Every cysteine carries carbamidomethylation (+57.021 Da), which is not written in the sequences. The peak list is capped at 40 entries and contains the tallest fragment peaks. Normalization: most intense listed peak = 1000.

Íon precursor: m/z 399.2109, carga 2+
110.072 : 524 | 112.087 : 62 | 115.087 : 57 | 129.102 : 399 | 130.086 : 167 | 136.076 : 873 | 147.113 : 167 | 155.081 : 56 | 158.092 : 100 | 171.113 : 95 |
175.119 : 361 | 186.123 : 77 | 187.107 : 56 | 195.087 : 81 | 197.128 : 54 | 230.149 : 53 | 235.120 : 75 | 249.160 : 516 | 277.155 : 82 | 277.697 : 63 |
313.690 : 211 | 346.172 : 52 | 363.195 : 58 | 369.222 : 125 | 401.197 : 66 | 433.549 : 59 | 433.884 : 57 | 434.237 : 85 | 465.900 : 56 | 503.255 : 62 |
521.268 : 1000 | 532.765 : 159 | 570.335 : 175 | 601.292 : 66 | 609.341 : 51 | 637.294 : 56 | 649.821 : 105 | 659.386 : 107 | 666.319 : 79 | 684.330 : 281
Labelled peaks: 112.087 imm R-NH3 | 136.076 imm Y | 158.092 y1-NH3 | 175.119 y1 | 249.160 a2 | 277.155 b2 | 346.172 b3-H2O | 363.195 y3 | 434.237 y4 | 503.255 y5-H2O | 521.268 y5 | 666.319 y6-H2O | 684.330 y6
Leading candidate: LYSATSR (very strong)
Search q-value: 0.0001
Species: Mus musculus
Measured neutral mass: 796.407 Da

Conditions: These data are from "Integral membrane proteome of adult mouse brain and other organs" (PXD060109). Derived from Mus musculus. The protein sample was treated with trypsin for digestion.